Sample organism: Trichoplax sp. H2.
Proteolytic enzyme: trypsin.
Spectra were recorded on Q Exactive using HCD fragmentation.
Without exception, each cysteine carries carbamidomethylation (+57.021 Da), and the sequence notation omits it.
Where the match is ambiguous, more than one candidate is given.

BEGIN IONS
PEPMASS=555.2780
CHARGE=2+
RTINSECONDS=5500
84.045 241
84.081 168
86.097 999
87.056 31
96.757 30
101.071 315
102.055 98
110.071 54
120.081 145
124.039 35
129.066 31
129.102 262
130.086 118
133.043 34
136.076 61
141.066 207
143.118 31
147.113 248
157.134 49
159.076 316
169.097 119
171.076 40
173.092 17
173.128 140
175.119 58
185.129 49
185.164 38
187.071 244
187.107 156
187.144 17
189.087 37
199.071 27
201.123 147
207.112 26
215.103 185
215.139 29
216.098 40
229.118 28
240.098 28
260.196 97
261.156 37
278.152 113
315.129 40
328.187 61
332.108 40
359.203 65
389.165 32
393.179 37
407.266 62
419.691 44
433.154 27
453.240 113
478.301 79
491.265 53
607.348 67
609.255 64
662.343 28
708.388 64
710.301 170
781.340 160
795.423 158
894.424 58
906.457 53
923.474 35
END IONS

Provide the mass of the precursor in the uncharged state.
1108.541 Da, from (m/z − 1.00728) × 2.

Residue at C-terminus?
That is lysine (K).

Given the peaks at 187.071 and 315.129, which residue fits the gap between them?
The interval measures 128.058 and matches glutamine (Q), residue mass 128.059.

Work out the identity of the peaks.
{"y1": 147.113, "y2": 260.196, "y3": 407.266, "y4": 478.301, "y5": 607.348, "y6": 708.388, "y7": 795.423, "y8": 923.474, "b2": 187.071, "b3": 315.129, "y1-H2O": 129.102, "y1-NH3": 130.086, "y8-NH3": 906.457, "y8-H2O^2": 453.240, "a2": 159.076, "int ST-H2O": 171.076, "int ST": 189.087, "int QS": 216.098, "int STEA": 389.165, "immonium E-H2O": 84.045, "immonium K-NH3": 84.081, "immonium L/I": 86.097, "immonium Q": 101.071, "immonium E": 102.055, "immonium F": 120.081}

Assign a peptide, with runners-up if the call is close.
{"GEQSTEAFLK": 0.99}

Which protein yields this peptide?
glutathione transferase (TRIADDRAFT_59204, B3S557, Trichoplax adhaerens), residues 39 to 48.

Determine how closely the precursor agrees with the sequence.
Theoretical m/z = 555.2773, thus error = +1.3 ppm.

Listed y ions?
y1, y2, y3, y4, y5, y6, y7 and y8.

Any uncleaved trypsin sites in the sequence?
No site was missed.